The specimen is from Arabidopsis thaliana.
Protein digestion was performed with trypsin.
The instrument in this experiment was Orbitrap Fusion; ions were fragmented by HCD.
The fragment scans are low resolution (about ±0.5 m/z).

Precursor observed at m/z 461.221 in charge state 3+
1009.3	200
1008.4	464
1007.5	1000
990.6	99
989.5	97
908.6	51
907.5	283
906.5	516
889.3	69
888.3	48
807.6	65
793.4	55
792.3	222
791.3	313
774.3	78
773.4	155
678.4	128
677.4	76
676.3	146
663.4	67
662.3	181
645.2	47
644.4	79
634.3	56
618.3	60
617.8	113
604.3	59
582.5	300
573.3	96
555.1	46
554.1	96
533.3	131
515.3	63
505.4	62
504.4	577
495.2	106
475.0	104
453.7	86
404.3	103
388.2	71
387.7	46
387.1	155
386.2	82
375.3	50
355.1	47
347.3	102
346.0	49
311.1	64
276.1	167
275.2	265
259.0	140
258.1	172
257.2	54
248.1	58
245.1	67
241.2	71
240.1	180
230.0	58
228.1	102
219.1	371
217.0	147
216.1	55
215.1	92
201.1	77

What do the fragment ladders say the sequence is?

The precursor is at m/z 461.221, its charge is 3+, and its neutral mass is 1380.641 Da.

y ions read from the C-terminal end; the starting point is water plus a proton (19.018):
y2 275.2: +256.2 = tentatively K/Q + K/Q
y3 404.3: +129.1 = E
y4 533.3: +129.0 = E
y5 662.3: +129.0 = E
y6 791.3: +129.0 = E
y7 906.5: +115.2 = D
y8 1007.5: +101.0 = T
Subtract the last y ion from the whole peptide (MH+): 374.1 = a gap (residues unknown)

The b series is read from the N-terminus and starts from a proton (1.007):
b2 219.1: +218.1 = perhaps A + F, or A + M(+15.99), or C + D, or M + S (order unknown)
b? 375.3: +156.2 = perhaps R, or G + V (order unknown)

Partial sequence: [218.1][156.2]TDEEEE[256.2].

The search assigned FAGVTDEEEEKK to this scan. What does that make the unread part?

218.1 Da is FA, whose residues add up to 218.106.
156.2 Da is GV, whose residues add up to 156.090.
256.2 Da is KK, whose residues add up to 256.190.
The whole peptide comes to 1380.641 Da, against 1380.641 measured.

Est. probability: 0.99
Fragment annotation:
201.1	b2-18
219.1	b2
248.1	a3
257.2	y2-18
258.1	b3-18 or y2-17
275.2	y2
375.3	b4
386.2	y3-18
404.3	y3
453.7	y7(2+)
495.2	y8-18(2+)
504.4	y8(2+)
515.3	y4-18
533.3	y4
554.1	y9(2+) or b10(2+)
573.3	b6-18 or y10-18(2+)
582.5	y10(2+)
617.8	y11(2+)
644.4	y5-18
662.3	y5
663.4	y5 isotope
773.4	y6-18
774.3	y6-18 isotope
791.3	y6
906.5	y7
907.5	y7 isotope
989.5	y8-18
1007.5	y8
1008.4	y8 isotope